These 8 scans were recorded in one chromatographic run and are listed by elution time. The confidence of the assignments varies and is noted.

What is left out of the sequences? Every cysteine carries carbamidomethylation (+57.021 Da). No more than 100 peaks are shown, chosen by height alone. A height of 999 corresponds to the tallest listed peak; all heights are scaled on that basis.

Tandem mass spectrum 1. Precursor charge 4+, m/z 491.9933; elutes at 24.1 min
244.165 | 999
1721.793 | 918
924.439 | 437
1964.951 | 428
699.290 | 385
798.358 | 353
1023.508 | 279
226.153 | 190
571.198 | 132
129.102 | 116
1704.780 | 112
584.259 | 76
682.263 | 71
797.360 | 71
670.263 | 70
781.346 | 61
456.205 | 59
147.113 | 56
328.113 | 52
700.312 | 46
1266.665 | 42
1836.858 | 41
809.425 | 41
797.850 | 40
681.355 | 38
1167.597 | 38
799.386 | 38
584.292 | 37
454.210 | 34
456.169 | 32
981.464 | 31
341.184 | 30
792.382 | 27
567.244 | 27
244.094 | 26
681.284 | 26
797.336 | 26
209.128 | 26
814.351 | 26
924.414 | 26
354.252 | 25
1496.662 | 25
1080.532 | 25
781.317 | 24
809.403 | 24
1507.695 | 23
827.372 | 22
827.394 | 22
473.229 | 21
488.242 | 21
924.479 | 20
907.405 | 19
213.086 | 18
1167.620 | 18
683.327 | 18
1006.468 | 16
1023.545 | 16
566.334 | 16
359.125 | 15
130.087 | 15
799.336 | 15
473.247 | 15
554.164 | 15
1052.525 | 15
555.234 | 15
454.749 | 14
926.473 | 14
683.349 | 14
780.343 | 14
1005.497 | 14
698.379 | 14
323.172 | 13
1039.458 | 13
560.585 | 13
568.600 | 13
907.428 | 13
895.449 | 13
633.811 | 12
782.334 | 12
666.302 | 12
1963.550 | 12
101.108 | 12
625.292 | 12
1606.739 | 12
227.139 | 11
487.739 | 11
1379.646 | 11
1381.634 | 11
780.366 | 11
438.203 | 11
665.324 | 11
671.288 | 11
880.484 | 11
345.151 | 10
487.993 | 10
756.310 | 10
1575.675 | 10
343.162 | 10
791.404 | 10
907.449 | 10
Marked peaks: nothing assigned
Sequence: unassigned
Precursor neutral mass: 1963.944 Da

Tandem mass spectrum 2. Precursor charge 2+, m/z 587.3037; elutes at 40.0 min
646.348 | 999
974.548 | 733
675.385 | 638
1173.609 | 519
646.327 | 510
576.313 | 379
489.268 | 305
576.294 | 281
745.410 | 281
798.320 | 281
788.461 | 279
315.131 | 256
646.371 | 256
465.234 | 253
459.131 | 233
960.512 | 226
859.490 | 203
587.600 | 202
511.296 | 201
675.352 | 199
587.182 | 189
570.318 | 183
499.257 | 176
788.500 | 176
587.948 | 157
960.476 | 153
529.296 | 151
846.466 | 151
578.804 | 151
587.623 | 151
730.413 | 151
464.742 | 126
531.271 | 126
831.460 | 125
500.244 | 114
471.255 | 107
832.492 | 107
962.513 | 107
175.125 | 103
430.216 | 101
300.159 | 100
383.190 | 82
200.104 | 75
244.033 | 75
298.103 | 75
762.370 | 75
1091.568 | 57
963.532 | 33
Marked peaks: nothing assigned
Sequence: no peptide assigned
Precursor neutral mass: 1172.593 Da

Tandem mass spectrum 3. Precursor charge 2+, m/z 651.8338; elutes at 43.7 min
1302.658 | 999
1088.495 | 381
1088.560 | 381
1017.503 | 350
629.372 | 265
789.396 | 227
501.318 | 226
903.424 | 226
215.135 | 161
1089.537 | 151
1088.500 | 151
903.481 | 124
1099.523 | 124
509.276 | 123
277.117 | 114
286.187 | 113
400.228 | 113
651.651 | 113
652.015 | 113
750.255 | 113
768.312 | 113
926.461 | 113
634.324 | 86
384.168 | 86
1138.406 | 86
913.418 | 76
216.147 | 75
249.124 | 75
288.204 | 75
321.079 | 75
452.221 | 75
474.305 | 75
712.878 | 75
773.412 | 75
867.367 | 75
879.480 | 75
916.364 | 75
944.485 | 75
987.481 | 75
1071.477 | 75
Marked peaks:
mz,ion
288.204,y2 +LR
501.318,y4 +NV
629.372,y6 +GA
789.396,y7 +C
452.221,y8²⁺ +N
1017.503,y9 +N
1302.658,parent
Sequence: TLANNCGANVLR
P(correct): 98%
Error: +1.6 ppm
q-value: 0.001
Precursor neutral mass: 1301.653 Da

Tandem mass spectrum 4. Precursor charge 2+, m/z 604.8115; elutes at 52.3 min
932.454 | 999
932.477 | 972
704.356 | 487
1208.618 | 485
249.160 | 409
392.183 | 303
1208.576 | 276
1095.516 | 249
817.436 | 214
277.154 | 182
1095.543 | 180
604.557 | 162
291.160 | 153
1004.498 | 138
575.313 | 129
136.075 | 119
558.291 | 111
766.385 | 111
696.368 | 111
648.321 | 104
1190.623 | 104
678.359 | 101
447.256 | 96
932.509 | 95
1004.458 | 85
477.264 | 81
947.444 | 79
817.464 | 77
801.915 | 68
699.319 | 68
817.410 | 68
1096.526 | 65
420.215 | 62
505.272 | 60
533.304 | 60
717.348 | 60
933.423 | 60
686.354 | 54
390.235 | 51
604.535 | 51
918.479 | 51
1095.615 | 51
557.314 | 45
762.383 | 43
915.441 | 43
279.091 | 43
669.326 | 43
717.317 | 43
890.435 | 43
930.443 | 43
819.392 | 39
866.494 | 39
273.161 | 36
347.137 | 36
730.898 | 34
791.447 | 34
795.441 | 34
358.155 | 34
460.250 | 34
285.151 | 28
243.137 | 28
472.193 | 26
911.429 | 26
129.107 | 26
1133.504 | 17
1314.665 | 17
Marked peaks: nothing assigned
Sequence: no reliable match
Precursor neutral mass: 1207.608 Da

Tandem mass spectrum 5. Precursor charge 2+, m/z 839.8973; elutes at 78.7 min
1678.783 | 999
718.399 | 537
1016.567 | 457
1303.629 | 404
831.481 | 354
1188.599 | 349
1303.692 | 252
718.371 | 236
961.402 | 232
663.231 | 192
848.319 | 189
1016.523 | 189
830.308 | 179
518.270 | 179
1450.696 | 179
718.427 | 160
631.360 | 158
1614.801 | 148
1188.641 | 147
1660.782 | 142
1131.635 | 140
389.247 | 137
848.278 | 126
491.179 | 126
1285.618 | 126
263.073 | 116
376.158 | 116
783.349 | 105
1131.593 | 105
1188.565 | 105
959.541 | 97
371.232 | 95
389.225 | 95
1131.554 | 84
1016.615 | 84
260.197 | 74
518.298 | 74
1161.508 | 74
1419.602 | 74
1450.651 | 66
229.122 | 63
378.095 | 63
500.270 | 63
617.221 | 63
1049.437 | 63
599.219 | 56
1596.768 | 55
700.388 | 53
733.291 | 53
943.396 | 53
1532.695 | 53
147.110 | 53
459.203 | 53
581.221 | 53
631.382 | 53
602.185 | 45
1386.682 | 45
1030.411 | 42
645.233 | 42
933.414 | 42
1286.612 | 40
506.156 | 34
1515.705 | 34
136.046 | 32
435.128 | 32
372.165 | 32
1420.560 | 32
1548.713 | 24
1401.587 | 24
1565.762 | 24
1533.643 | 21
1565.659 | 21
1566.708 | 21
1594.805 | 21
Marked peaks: nothing assigned
Sequence: not identified
Precursor neutral mass: 1677.780 Da

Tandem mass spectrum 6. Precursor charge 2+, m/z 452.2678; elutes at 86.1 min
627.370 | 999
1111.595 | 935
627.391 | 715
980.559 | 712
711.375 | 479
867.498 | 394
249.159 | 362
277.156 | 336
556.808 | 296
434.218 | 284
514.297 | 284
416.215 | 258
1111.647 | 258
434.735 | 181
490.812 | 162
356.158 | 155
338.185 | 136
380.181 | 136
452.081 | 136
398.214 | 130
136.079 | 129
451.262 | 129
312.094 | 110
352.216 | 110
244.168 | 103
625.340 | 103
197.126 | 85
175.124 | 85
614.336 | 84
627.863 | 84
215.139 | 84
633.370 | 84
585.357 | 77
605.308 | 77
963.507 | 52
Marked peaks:
mz,ion
514.297,y4
627.391,y5 +I
277.156,b2 +YL
249.159,a2
Sequence: YLIEIPR
P(correct): 35%
Precursor neutral mass: 902.521 Da

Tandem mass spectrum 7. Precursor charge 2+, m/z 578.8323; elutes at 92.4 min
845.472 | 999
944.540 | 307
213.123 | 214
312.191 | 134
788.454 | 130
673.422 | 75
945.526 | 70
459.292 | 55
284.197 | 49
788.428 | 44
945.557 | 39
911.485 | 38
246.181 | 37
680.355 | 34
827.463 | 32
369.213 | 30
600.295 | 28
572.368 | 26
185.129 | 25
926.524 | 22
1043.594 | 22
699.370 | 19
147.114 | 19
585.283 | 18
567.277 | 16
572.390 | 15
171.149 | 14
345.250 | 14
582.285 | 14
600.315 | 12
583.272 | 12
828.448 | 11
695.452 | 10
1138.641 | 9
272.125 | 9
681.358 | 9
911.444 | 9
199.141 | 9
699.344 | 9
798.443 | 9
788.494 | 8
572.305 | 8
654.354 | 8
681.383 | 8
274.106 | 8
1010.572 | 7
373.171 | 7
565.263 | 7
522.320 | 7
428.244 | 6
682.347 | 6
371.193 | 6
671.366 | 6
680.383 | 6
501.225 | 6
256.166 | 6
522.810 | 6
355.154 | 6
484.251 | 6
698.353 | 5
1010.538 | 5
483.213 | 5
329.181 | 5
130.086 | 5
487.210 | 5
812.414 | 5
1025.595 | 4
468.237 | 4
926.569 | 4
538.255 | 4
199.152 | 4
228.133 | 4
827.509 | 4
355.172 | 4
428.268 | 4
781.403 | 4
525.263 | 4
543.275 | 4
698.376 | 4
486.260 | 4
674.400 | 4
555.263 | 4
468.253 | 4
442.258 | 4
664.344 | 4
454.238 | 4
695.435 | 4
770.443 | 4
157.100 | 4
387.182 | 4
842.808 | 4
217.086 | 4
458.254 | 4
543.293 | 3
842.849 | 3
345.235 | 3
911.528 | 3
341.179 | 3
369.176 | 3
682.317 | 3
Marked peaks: nothing assigned
Sequence: unidentified
Precursor neutral mass: 1155.650 Da

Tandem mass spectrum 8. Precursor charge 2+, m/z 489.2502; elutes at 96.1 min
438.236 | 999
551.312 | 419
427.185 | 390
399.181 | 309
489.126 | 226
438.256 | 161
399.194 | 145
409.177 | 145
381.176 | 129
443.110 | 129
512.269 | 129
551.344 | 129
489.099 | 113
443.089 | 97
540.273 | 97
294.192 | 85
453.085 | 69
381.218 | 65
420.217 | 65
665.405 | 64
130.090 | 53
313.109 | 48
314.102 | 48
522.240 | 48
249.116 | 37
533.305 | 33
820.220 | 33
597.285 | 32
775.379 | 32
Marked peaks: nothing assigned
Sequence: none found
Precursor neutral mass: 976.486 Da

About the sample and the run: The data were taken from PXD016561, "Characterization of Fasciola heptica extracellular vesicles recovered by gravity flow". In terms of species, the sample is from Fasciola hepatica. The study characterises the protein cargo of extracellular vesicles released in vitro by adult Fasciola hepatica and isolated by a gravity flow dialysis method, comparing it with vesicles from differential centrifugation, and tests their immunomodulatory effects on murine dendritic cells. The deposited data are a shotgun proteomics identification of the gravity-flow vesicles. Experimental condition: material: extracellular vesicles from excretory-secretory products; time: adult stage, 5 h culture; extract: gravity flow dialysis isolation. The enzyme used for digestion was trypsin.